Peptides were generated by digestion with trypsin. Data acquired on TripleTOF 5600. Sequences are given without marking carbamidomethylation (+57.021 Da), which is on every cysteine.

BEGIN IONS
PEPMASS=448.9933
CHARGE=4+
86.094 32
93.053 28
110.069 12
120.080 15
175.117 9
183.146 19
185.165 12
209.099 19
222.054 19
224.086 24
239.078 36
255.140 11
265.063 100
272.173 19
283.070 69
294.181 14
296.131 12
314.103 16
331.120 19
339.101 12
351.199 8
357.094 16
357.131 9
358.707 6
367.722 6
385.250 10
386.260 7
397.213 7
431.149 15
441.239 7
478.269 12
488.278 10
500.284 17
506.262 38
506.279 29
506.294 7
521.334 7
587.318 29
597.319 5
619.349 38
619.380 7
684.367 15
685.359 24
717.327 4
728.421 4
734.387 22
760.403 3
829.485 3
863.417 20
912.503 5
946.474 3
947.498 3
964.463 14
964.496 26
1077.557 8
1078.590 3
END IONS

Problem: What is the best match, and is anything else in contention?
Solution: HASPILPITEFSDIPR
Confidence: 0.99

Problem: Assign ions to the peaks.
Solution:
imm. L/I 86.094
imm. H 110.069
imm. F 120.080
y1 175.117
b2 209.099
y2-NH3 255.140
y2 272.173
b3 296.131
b7 2+ 358.707
y3 385.250
y4 500.284
b5 506.279
y5 587.318
b6 619.349
y6 734.387
b8 829.485
y7 863.417
y8-H2O 946.474
y8 964.463
y9 1077.557

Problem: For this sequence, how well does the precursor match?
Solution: A theoretical m/z of 448.9953 puts the error at -4.4 ppm.